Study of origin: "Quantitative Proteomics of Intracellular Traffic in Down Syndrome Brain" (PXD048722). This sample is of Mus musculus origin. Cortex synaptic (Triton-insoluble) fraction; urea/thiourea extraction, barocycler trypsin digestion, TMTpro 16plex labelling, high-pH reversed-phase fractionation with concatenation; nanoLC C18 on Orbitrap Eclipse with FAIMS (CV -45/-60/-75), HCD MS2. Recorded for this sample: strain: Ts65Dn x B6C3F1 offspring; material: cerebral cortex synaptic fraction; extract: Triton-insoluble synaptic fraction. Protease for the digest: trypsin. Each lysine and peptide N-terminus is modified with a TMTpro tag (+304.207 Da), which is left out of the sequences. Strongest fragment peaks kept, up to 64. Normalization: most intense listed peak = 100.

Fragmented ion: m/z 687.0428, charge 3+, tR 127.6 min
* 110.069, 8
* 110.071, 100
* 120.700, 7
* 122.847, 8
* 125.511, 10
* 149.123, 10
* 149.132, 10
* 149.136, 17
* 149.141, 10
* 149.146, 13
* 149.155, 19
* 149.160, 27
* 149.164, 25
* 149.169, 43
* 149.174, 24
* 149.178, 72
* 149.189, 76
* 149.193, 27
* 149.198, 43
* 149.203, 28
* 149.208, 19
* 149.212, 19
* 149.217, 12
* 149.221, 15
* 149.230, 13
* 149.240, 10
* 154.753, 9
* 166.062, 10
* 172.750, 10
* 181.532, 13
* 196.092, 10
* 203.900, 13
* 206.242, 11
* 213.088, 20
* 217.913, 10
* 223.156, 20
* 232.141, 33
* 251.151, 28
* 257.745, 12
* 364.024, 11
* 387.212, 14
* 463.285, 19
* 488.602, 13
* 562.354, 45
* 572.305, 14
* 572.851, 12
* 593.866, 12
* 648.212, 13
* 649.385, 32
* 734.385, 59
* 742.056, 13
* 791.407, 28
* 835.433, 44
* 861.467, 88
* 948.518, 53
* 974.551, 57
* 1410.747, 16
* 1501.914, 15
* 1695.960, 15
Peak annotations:
* 110.071 = immonium H
* 232.141 = y2
* 463.285 = b2
* 562.354 = b3
* 649.385 = b4
* 734.385 = y6
* 835.433 = y7
* 861.467 = b6
* 948.518 = y8
* 974.551 = b7
* 1410.747 = y12
Assignment: SAVSPDLHITPIYEGR (99%)
Molecular formula: C86[13C]7H148N22[15N]2O28
Theoretical neutral mass: 2058.1070 Da
Precursor mass error: -0.2 ppm
Intensity explained: 38%
Backbone bonds with an ion: 9 of 15
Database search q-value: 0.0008
Source protein: Plakophilin-4 (Pkp4, Q68FH0)
Location: 402-417
Taxon: Mus musculus
Measured neutral mass: 2058.107 Da
Order not shown by the fragments: S1-A2, P5-D6, P11-E14, G15-R16